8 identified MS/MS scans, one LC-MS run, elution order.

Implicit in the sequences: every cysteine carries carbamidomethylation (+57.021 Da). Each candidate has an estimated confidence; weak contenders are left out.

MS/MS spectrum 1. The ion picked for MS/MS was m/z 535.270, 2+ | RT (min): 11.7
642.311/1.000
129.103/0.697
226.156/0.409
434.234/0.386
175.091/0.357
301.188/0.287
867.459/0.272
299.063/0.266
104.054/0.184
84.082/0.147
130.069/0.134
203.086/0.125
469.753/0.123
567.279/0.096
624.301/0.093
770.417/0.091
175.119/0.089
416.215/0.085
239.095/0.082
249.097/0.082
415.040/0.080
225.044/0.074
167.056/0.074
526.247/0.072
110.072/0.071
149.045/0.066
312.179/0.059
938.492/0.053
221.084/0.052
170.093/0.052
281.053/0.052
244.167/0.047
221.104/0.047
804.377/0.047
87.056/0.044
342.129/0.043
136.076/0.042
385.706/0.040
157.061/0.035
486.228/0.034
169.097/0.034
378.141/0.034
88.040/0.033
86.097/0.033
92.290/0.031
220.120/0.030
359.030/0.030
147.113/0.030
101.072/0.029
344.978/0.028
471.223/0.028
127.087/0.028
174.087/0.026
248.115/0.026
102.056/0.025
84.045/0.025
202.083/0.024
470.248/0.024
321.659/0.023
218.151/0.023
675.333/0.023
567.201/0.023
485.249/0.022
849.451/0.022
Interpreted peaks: 147.113 y(1); 244.167 y(2); 301.188 y(3); 416.215 y(4); 642.311 y(6); 321.659 y(6) 2+; 385.706 y(7) 2+; 867.459 y(8); 434.234 y(8) 2+; 938.492 y(9); 469.753 y(9) 2+; 203.086 b(2); 129.103 y(1)-H2O; 226.156 y(2)-H2O; 624.301 y(6)-H2O; 849.451 y(8)-H2O; 175.091 a(2); 169.097 internal-AP; 342.129 internal-PED; 567.279 internal-PKPED; 84.045 imm. E-H2O; 84.082 imm. K-NH3; 88.040 imm. D; 102.056 imm. E; 104.054 imm. M
Candidate peptides: {"MAPKPEDGPK": "near certain"}
Share of listed intensity explained: 69%
Bonds covered: 8 of 9

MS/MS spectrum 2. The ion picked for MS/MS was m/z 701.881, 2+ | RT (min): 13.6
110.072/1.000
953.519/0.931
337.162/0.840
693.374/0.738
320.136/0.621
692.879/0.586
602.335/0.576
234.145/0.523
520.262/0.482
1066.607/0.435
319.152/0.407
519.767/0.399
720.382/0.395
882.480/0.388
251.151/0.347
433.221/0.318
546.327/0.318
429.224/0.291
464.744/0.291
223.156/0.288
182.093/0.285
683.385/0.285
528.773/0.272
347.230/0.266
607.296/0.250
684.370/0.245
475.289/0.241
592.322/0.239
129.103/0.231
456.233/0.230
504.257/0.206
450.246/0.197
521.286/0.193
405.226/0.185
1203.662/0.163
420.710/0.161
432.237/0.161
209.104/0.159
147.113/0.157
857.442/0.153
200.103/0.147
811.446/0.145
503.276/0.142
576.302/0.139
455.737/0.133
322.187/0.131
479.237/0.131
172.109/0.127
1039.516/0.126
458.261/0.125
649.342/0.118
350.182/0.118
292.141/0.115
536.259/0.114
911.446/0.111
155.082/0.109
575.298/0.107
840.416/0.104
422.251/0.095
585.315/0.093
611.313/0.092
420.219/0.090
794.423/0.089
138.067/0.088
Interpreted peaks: 147.113 y(1); 234.145 y(2); 347.230 y(3); 475.289 y(4); 546.327 y(5); 683.385 y(6); 811.446 y(7); 882.480 y(8); 953.519 y(9); 1066.607 y(10); 1203.662 y(11); 602.335 y(11) 2+; 200.103 b(2); 337.162 b(3); 450.246 b(4); 521.286 b(5); 592.322 b(6); 720.382 b(7); 857.442 b(8); 429.224 b(8) 2+; 464.744 b(9) 2+; 528.773 b(10) 2+; 585.315 b(11) 2+; 129.103 y(1)-H2O; 458.261 y(4)-NH3; 794.423 y(7)-NH3; 182.093 b(2)-H2O; 319.152 b(3)-H2O; 320.136 b(3)-NH3; 432.237 b(4)-H2O; 433.221 b(4)-NH3; 503.276 b(5)-H2O; 504.257 b(5)-NH3; 575.298 b(6)-NH3; 840.416 b(8)-NH3; 420.219 b(8)-H2O 2+; 420.710 b(8)-NH3 2+; 911.446 b(9)-NH3; 455.737 b(9)-H2O 2+; 456.233 b(9)-NH3 2+; 1039.516 b(10)-NH3; 519.767 b(10)-H2O 2+; 520.262 b(10)-NH3 2+; 172.109 a(2); 422.251 a(4); 692.879 p-H2O 2+; 693.374 p-NH3 2+; 209.104 internal-AH; 223.156 internal-HL-CO; 251.151 internal-HL; 322.187 internal-AHL; 110.072 imm. H
Candidate peptides: {"QAHLAAQHAQISK": "near certain"}
Share of listed intensity explained: 90%
Bonds covered: 11 of 12

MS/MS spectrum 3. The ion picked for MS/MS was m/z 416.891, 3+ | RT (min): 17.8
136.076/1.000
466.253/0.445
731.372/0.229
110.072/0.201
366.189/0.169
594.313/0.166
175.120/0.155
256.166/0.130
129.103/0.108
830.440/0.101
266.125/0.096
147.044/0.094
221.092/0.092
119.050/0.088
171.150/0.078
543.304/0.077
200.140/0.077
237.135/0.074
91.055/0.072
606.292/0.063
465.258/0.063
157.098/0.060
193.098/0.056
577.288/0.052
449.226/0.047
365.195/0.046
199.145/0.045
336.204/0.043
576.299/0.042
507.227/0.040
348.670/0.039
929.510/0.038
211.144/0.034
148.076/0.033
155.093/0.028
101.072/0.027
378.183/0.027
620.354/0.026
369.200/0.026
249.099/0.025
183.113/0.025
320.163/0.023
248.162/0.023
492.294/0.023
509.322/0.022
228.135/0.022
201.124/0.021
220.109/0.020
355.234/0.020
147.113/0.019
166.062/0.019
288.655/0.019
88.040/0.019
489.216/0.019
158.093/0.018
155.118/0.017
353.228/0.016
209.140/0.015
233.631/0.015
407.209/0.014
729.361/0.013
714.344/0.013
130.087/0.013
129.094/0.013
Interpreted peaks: 175.120 y(1); 369.200 y(3); 466.253 y(4); 233.631 y(4) 2+; 594.313 y(5); 731.372 y(6); 366.189 y(6) 2+; 830.440 y(7); 929.510 y(8); 465.258 y(8) 2+; 543.304 y(10) 2+; 221.092 b(2); 320.163 b(3); 158.093 y(1)-NH3; 449.226 y(4)-NH3; 577.288 y(5)-NH3; 714.344 y(6)-NH3; 407.209 y(7)-NH3 2+; 193.098 a(2); 129.103 internal-GV-CO; 157.098 internal-GV; 171.150 internal-VV-CO; 199.145 internal-VV; 209.140 internal-VH-CO; 237.135 internal-VH; 256.166 internal-GVV; 266.125 internal-HQ; 336.204 internal-VVH; 355.234 internal-GVVV; 365.195 internal-VHQ; 101.072 imm. Q; 110.072 imm. H; 136.076 imm. Y
Candidate peptides: {"YGVVVHQPGHR": "near certain"}
Share of listed intensity explained: 79%
Bonds covered: 9 of 10

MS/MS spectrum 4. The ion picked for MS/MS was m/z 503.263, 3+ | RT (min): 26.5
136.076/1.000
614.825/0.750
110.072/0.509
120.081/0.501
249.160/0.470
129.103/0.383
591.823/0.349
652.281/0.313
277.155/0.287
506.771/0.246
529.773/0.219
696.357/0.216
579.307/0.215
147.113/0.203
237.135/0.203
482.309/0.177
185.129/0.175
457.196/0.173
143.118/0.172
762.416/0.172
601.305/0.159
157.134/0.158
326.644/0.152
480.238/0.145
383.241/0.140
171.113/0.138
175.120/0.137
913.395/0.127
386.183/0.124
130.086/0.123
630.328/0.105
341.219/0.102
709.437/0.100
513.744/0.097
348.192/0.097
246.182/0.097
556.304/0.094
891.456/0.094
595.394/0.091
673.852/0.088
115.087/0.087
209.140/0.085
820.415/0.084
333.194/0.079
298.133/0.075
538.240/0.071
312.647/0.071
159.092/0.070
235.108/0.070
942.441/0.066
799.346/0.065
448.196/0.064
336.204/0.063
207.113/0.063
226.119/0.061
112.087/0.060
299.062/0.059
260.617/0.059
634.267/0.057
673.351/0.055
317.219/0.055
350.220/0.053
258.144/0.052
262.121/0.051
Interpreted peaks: 147.113 y(1); 246.182 y(2); 383.241 y(3); 482.309 y(4); 595.394 y(5); 709.437 y(6); 538.240 b(4); 298.133 b(5) 2+; 652.281 b(6); 326.644 b(6) 2+; 799.346 b(7); 913.395 b(8); 457.196 b(8) 2+; 513.744 b(9) 2+; 129.103 y(1)-H2O; 130.086 y(1)-NH3; 260.617 b(4)-H2O 2+; 634.267 b(6)-H2O; 448.196 b(8)-H2O 2+; 262.121 internal-GGF; 336.204 internal-VHV; 350.220 internal-IVH; 110.072 imm. H; 112.087 imm. R-NH3; 120.081 imm. F
Candidate peptides: {"ERHDGGFNIVHVK": "near certain"}
Share of listed intensity explained: 36%
Bonds covered: 9 of 12

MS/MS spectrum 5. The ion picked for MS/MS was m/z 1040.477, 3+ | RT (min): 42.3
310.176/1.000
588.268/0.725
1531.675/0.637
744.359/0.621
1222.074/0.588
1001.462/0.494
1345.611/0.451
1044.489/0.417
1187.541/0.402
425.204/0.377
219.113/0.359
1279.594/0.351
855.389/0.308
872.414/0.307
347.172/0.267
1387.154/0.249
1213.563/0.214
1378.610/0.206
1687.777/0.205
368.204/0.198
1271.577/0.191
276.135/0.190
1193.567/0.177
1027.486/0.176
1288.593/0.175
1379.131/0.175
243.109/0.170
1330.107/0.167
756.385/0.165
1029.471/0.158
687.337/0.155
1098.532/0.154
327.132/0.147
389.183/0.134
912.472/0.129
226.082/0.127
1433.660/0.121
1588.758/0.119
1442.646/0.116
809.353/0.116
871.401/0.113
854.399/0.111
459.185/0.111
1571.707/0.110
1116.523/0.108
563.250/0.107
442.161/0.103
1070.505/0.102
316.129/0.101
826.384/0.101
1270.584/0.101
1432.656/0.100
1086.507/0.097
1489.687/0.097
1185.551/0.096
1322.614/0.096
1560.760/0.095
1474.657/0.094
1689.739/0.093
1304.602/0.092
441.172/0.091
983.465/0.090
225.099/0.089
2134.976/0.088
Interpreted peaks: 310.176 y(2); 425.204 y(3); 588.268 y(4); 687.337 y(5); 744.359 y(6); 872.414 y(7); 1001.462 y(8); 1187.541 y(9); 1288.593 y(10); 1345.611 y(11); 1474.657 y(12); 1531.675 y(13); 1687.777 y(15); 1116.523 y(19) 2+; 1193.567 y(21) 2+; 1222.074 y(22) 2+; 1279.594 y(23) 2+; 1330.107 y(24) 2+; 219.113 b(2); 347.172 b(3); 1044.489 b(10); 1304.602 b(12); 1432.656 b(13); 1489.687 b(14); 1588.758 b(15); 854.399 y(7)-H2O; 855.389 y(7)-NH3; 1270.584 y(10)-H2O; 1029.471 y(18)-H2O 2+; 1213.563 y(22)-NH3 2+; 1378.610 y(25)-NH3 2+; 1442.646 y(26)-NH3 2+; 1560.760 a(15); 243.109 internal-QN; 276.135 internal-FQ; 316.129 internal-WE; 327.132 internal-DGPG; 368.204 internal-GPGR; 389.183 internal-PYQ; 442.161 internal-YDY; 459.185 internal-QNTD; 1433.660 b(13) isotope
Candidate peptides: {"AFQNTDGPGRPYQGVGEGTWEQGVYDYK": "near certain"}
Share of listed intensity explained: 80%
Bonds covered: 23 of 27

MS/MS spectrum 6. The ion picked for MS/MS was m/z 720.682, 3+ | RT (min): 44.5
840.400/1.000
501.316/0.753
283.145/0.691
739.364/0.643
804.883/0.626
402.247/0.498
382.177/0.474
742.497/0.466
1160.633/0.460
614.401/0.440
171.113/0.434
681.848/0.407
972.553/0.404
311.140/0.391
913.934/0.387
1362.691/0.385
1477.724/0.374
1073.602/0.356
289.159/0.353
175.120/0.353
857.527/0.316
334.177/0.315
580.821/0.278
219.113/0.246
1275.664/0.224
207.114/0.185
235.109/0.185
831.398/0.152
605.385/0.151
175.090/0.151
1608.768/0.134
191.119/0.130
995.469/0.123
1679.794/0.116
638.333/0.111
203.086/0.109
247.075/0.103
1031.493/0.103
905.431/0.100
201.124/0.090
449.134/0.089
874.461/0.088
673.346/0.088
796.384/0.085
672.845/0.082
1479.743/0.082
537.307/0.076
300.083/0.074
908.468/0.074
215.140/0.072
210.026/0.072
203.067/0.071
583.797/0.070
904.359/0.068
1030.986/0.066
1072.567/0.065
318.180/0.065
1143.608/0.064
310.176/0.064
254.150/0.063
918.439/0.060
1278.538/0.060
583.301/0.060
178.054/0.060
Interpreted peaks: 175.120 y(1); 289.159 y(2); 402.247 y(3); 501.316 y(4); 614.401 y(5); 742.497 y(6); 857.527 y(7); 972.553 y(8); 1073.602 y(9); 537.307 y(9) 2+; 1160.633 y(10); 580.821 y(10) 2+; 1275.664 y(11); 638.333 y(11) 2+; 1362.691 y(12); 681.848 y(12) 2+; 1477.724 y(13); 739.364 y(13) 2+; 1608.768 y(14); 804.883 y(14) 2+; 1679.794 y(15); 840.400 y(15) 2+; 913.934 y(16) 2+; 995.469 y(17) 2+; 1030.986 y(18) 2+; 171.113 b(2); 334.177 b(3); 1143.608 y(10)-NH3; 672.845 y(12)-H2O 2+; 831.398 y(15)-H2O 2+; 905.431 y(16)-NH3 2+; 175.090 internal-AM-CO; 191.119 internal-FA-CO; 203.067 internal-DS; 203.086 internal-AM; 207.114 internal-AY-CO; 219.113 internal-FA; 235.109 internal-AY; 247.075 internal-MD; 283.145 internal-YF-CO; 311.140 internal-YF; 382.177 internal-AYF; 449.134 internal-MDSD; 673.346 y(12)-H2O 2+ isotope; 1031.493 y(18) 2+ isotope
Candidate peptides: {"VAYFAMDSDSTDDKIVLNR": "near certain"}
Share of listed intensity explained: 90%
Bonds covered: 18 of 18

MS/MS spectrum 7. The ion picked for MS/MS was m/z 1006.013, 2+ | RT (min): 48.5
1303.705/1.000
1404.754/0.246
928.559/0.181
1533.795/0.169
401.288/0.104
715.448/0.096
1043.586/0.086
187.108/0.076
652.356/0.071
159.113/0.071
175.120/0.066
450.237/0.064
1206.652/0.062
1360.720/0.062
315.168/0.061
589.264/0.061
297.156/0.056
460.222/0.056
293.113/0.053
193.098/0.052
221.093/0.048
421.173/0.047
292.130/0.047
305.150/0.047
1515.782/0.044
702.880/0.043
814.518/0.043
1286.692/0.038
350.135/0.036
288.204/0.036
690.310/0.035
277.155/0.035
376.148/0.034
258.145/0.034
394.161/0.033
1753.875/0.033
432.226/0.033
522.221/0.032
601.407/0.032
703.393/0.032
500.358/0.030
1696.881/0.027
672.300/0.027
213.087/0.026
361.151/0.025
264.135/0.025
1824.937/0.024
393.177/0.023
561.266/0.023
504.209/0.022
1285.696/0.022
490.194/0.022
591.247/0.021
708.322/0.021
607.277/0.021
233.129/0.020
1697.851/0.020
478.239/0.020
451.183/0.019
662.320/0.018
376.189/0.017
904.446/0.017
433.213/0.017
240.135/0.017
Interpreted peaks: 175.120 y(1); 288.204 y(2); 401.288 y(3); 500.358 y(4); 601.407 y(5); 715.448 y(6); 814.518 y(7); 928.559 y(8); 1043.586 y(9); 1206.652 y(10); 1303.705 y(11); 652.356 y(11) 2+; 1404.754 y(12); 702.880 y(12) 2+; 1533.795 y(13); 1753.875 y(15); 187.108 b(2); 258.145 b(3); 315.168 b(4); 607.277 b(6); 708.322 b(7); 1285.696 y(11)-H2O; 1515.782 y(13)-H2O; 904.446 y(16)-NH3 2+; 240.135 b(3)-H2O; 297.156 b(4)-H2O; 460.222 b(5)-H2O; 589.264 b(6)-H2O; 690.310 b(7)-H2O; 159.113 a(2); 193.098 internal-GY-CO; 221.093 internal-GY; 292.130 internal-AGY; 293.113 internal-YE; 350.135 internal-GYE; 394.161 internal-YET; 421.173 internal-AGYE; 451.183 internal-GYET; 490.194 internal-PYDN
Candidate peptides: {"SVAGYETPYDNVNTVLIR": "near certain"}
Share of listed intensity explained: 82%
Bonds covered: 16 of 17

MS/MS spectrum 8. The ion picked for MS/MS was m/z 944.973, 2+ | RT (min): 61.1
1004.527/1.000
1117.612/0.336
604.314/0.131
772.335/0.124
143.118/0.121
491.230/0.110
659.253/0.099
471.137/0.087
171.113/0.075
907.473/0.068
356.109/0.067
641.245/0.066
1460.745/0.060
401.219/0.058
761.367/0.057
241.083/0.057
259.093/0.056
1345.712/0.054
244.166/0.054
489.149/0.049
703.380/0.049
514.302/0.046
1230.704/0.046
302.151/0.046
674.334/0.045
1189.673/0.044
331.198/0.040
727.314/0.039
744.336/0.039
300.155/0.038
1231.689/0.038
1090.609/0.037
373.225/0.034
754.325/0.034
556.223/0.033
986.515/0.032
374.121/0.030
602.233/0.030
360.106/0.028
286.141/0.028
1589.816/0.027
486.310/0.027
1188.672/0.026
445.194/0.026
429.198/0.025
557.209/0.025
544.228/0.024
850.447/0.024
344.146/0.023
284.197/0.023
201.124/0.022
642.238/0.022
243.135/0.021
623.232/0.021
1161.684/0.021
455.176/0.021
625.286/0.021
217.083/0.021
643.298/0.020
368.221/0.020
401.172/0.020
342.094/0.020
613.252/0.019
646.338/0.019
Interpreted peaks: 244.166 y(2); 331.198 y(3); 491.230 y(4); 604.314 y(5); 703.380 y(6); 850.447 y(7); 907.473 y(8); 1004.527 y(9); 1117.612 y(10); 1230.704 y(11); 1345.712 y(12); 1460.745 y(13); 171.113 b(2); 300.155 b(3); 429.198 b(4); 544.228 b(5); 659.253 b(6); 772.335 b(7); 986.515 y(9)-H2O; 641.245 b(6)-H2O; 754.325 b(7)-H2O; 143.118 a(2); 241.083 internal-EE-H2O; 243.135 internal-IE; 259.093 internal-EE; 302.151 internal-PGF; 342.094 internal-EDD-H2O; 344.146 internal-DDI; 356.109 internal-EED-H2O; 360.106 internal-EDD; 374.121 internal-EED; 401.219 internal-PGFV; 489.149 internal-EEDD; 514.302 internal-PGFVL; 674.334 internal-PGFVLC
Candidate peptides: {"GIEEDDILPGFVLCSPK": "near certain"}
Share of listed intensity explained: 78%
Bonds covered: 14 of 16

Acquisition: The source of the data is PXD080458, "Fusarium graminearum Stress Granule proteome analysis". The sample was taken from Fusarium graminearum. The study characterises heat shock-induced stress granule-like structures in the wheat pathogen Fusarium graminearum, using purification followed by RNA-seq and proteomics. Proteins in the stress granule-enriched fraction were compared with whole-cell lysate under heat shock to find putative stress granule components, such as the mRNA export factor FgYra1. Conditions of this sample: extract: stress granule-enriched fraction. Protease: trypsin. Acquisition instrument: Q Exactive.